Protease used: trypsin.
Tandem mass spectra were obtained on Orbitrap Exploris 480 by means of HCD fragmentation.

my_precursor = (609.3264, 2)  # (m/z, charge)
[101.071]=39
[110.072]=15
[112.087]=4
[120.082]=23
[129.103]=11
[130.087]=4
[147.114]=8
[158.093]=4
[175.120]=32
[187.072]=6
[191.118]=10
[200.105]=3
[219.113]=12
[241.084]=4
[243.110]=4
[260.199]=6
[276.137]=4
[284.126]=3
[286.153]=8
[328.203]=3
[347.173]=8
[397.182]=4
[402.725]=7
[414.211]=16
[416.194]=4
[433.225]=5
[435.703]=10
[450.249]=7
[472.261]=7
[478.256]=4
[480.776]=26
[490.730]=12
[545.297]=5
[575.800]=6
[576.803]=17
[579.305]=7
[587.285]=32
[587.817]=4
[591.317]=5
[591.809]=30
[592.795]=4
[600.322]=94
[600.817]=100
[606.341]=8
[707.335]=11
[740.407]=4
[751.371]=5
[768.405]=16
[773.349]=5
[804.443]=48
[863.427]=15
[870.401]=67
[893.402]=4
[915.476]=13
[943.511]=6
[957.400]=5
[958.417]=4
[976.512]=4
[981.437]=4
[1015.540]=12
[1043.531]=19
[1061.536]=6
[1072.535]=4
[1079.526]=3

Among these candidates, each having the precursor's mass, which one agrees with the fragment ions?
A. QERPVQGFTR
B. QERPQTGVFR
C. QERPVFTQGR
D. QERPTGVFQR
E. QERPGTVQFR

QERPTGVFQR (D).

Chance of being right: 0.99
Peaks accounted for:
175.120 → y(1)
450.249 → y(3)
606.341 → y(5)
804.443 → y(7)
402.725 → y(7)(2+)
480.776 → y(8)(2+)
545.297 → y(9)(2+)
414.211 → b(3)
768.405 → b(7)
915.476 → b(8)
1043.531 → b(9)
158.093 → y(1)-NH3
286.153 → y(2)-NH3
433.225 → y(3)-NH3
943.511 → y(8)-NH3
472.261 → y(8)-NH3(2+)
241.084 → b(2)-NH3
397.182 → b(3)-NH3
101.071 → a(1)
740.407 → a(7)
1015.540 → a(9)
600.322 → prec-H2O(2+)
600.817 → prec-NH3(2+)
276.137 → FQ internal
112.087 → R-NH3 immonium
120.082 → F immonium